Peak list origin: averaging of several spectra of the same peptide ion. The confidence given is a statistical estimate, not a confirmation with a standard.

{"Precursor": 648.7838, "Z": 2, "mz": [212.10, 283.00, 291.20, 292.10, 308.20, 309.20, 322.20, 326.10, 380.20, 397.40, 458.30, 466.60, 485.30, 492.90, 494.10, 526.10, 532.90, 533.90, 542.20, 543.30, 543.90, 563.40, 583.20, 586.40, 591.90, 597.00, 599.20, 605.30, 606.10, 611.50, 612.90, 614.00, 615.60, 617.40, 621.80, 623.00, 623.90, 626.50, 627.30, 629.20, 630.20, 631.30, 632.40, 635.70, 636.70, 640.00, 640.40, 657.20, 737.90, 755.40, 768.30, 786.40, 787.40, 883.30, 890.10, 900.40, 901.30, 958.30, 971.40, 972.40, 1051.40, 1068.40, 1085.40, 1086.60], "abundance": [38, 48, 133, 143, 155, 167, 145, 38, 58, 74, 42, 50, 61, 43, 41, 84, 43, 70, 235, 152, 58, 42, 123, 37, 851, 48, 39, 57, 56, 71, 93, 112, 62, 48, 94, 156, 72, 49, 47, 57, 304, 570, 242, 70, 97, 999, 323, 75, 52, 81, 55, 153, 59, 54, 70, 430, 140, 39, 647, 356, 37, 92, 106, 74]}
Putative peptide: NPNANEDGYFR, probability 99%
Modifications: none | Calculated monoisotopic mass: 1295.5531 Da | Bonds covered: 9 of 10 | Taxon: Schizosaccharomyces pombe
Annotation: 322.20 is y2+ +FR; 485.30 is y3+ +Y; 542.20 is y4+ +G; 657.20 is y5+ +D; 786.40 is y6+ +E; 900.40 is y7+ +N; 971.40 is y8+ +A; 1085.40 is y9+ +N; 591.90 is y10++ +P; 212.10 is b2+ +NP; 326.10 is b3+ +N; 755.40 is b7+; 768.30 is y6-H2O+; 883.30 is y7-NH3+; 1068.40 is y9-NH3+; 308.20 is b3-H2O+; 309.20 is b3-NH3+; 380.20 is b4-NH3+; 958.30 is b9-NH3+; 640.00 is parent-H2O++; 787.40 is y6+ iso1; 901.30 is y7+ iso1; 972.40 is y8+ iso1; 1086.60 is y9+ iso1

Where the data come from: Taxon: Schizosaccharomyces pombe. Ion dissociation was performed by CID. Fragment tolerance: 0.5 m/z.